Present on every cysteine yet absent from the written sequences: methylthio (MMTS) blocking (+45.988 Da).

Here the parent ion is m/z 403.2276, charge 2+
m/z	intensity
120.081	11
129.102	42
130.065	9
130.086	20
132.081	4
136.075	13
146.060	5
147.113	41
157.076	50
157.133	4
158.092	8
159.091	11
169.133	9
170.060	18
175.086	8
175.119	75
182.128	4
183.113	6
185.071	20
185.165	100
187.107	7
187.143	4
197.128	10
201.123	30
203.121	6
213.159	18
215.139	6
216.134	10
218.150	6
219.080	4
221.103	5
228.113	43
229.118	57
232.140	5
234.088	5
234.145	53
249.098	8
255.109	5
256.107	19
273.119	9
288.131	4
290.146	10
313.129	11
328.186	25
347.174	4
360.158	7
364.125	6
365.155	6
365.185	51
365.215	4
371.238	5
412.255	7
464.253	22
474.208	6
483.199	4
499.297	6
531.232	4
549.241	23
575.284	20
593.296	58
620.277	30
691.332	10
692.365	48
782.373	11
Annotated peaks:
147.113 → y1 +K
234.145 → y2 +S
365.185 → y3 +M
464.253 → y4 +V
593.296 → y5 +E
692.365 → y6 +V
213.159 → b2 +IV
129.102 → y1-H2O
130.086 → y1-NH3
216.134 → y2-H2O
347.174 → y3-H2O
575.284 → y5-H2O
185.165 → a2
328.186 → VEV internal
360.158 → EVM internal
Putative peptide: IVEVMSK
Est. probability: 99%
Mods: none
Molecular formula: C35H64N8O11S
Precursor error: -1.1 ppm
Share of listed intensity explained: 45%
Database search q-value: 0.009
Precursor neutral mass: 804.441 Da
Residues whose order the peaks leave open: none

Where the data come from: Source organism: Marchantia polymorpha. Protease used: trypsin. The instrument in this experiment was Orbitrap Exploris 480; ions were fragmented by HCD.